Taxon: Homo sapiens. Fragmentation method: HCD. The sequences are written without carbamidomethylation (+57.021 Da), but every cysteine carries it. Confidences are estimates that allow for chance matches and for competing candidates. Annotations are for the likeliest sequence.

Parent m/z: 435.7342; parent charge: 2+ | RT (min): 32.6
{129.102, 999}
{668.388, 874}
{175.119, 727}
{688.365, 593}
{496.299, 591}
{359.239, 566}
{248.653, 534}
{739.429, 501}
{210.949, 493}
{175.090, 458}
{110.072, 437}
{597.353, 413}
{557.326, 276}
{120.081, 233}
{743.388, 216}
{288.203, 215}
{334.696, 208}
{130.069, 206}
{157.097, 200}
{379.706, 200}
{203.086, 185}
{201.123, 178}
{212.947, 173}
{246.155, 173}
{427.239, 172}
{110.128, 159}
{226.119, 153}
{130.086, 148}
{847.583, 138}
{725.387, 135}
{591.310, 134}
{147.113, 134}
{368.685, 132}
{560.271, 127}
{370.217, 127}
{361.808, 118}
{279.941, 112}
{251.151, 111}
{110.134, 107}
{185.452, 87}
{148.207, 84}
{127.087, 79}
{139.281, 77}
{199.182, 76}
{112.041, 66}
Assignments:
| m/z | ion |
|---|---|
| 175.119 | y1 |
| 246.155 | y2 |
| 359.239 | y3 |
| 496.299 | y4 |
| 248.653 | y4^2 |
| 597.353 | y5 |
| 668.388 | y6 |
| 334.696 | y6^2 |
| 739.429 | y7 |
| 370.217 | y7^2 |
| 203.086 | b2 |
| 175.090 | a2 |
| 251.151 | int. HI |
| 110.072 | imm(H) |
Top candidate: MAATHIAR
Match confidence: 99%
Mods: none; Calculated monoisotopic mass: 869.4542 Da; Precursor error: -0.4 ppm; From protein: Transcription initiation factor IIB (GTF2B, Q00403); Protein positions: 230-237; Observed mass: 869.454 Da; Order not fixed by the main ion series: none